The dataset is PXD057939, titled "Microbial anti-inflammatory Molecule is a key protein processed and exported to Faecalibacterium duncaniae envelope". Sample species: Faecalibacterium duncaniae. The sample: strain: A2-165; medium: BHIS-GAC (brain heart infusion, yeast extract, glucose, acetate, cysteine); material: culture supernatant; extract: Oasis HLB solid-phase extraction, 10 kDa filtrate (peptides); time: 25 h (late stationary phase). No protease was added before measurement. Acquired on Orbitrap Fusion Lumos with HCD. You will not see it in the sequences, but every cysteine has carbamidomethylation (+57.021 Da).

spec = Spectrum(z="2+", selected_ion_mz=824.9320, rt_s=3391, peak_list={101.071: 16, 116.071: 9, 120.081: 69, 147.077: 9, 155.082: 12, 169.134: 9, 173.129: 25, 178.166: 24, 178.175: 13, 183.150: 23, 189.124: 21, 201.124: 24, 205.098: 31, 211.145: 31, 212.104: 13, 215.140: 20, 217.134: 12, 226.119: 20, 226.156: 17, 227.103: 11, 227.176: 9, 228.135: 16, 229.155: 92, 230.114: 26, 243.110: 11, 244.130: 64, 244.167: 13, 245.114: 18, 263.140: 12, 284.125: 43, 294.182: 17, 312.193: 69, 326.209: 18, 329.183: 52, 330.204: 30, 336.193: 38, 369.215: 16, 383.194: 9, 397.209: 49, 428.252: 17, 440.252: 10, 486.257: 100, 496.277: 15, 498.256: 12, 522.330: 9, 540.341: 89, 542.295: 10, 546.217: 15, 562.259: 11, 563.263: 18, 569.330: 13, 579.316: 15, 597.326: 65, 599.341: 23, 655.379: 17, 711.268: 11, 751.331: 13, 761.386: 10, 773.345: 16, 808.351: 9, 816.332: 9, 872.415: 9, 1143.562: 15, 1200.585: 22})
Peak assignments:
immonium F 120.081
b3 329.183
y3 336.193
a2 173.129
b2 201.124
b12 1200.585
y2 189.124
b4 428.252
b7 655.379
immonium Q 101.071
b6 542.295
Peptide call: TVQVGGISDTNQIFGL
ID confidence: very high
Mods: none
Intensity explained: 20%
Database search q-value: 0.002
Species: Sus scrofa
Measured neutral mass: 1647.849 Da